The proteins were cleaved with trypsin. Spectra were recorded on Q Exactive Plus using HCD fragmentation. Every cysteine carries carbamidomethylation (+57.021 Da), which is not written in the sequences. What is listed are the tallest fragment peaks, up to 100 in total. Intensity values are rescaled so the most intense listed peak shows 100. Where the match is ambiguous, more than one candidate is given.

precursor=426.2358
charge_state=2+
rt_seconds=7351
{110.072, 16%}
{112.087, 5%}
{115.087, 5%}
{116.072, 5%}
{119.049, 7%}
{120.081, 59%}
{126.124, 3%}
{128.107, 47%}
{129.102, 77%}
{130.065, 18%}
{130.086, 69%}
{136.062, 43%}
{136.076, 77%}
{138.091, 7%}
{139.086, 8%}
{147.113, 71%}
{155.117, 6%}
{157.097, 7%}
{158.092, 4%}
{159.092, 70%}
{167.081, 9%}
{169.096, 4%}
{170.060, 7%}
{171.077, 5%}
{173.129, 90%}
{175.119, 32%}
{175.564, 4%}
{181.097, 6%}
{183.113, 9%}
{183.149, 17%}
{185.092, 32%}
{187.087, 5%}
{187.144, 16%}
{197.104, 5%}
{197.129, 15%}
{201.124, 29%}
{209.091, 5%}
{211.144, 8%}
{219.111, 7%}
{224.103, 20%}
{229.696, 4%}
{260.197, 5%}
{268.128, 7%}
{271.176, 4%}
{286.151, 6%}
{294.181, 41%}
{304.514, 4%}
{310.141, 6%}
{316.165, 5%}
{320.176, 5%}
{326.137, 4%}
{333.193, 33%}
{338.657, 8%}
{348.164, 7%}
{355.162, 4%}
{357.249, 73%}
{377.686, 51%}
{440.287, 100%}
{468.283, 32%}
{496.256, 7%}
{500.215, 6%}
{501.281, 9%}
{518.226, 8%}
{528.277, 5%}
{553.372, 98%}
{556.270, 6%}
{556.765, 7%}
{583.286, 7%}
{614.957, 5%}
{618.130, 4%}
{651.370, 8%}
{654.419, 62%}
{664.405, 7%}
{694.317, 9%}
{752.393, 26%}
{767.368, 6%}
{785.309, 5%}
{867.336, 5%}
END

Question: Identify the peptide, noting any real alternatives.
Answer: VTLT(+79.97)PLK
Reliability: confident, 99%
Alternatives: none found

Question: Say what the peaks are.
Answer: 129.102 -> y1-H2O, 130.086 -> y1-NH3, 147.113 -> y1, 173.129 -> a2, 183.113 -> b2-H2O, 201.124 -> b2, 260.197 -> y2, 357.249 -> y3, 440.287 -> y4-H3PO4, 553.372 -> y5-H3PO4, 654.419 -> y6-H3PO4, 752.393 -> y6

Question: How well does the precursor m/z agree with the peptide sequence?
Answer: The error is +0.6 ppm relative to the theoretical m/z of 426.2355.